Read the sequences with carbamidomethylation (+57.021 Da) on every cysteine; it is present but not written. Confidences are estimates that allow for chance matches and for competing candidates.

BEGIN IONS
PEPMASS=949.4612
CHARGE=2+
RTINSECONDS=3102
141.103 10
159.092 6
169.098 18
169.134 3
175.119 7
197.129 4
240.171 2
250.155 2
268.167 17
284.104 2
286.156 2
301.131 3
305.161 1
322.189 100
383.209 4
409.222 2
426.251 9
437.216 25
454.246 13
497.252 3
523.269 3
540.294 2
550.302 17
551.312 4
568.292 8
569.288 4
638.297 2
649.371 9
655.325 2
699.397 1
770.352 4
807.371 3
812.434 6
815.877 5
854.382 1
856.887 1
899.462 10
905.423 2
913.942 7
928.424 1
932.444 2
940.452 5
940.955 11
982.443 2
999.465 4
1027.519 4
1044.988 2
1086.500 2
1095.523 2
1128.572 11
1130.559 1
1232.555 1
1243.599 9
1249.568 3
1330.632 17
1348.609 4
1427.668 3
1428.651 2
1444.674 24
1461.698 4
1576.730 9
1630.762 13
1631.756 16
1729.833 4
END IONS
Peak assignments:
a2 141.103
immonium W 159.092
b2 169.098
internal-PV-CO 169.134
y1 175.119
internal-PV 197.129
a3 240.171
b3-H2O 250.155
b3 268.167
internal-VW 286.156
internal-WN 301.131
y2-NH3 305.161
y2 322.189
internal-PVW 383.209
a4 426.251
y3 437.216
b4 454.246
internal-PVWN 497.252
a5 540.294
y4 550.302
b5 568.292
b6-NH3 638.297
y5 649.371
b6 655.325
b7 770.352
y13-NH3^2 807.371
y6 812.434
y13^2 815.877
b8-NH3 854.382
y7 899.462
y15-NH3^2 905.423
y15^2 913.942
precursor-H2O^2 940.452
precursor-NH3^2 940.955
b9-NH3 982.443
b9 999.465
y8 1027.519
b10 1086.500
y9 1128.572
y10 1243.599
b11 1249.568
y11 1330.632
b12 1348.609
y12-NH3 1427.668
y12 1444.674
b13 1461.698
b14 1576.730
y13 1630.762
y13 isotope 1631.756
y14 1729.833
Likeliest peptide: APVWNSDTQSYVLN[+0.9840]FR
Match confidence: confident
Modifications: deamidation on N14
Bonds covered: 15 of 15
From protein: Tubby-related protein 3 (TULP3, O75386)
Protein positions: 365-380
Neutral mass: 1896.908 Da
Stretches of unproven order: none

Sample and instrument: Taxon: Homo sapiens. Enzyme: trypsin. Peptides were fragmented with HCD.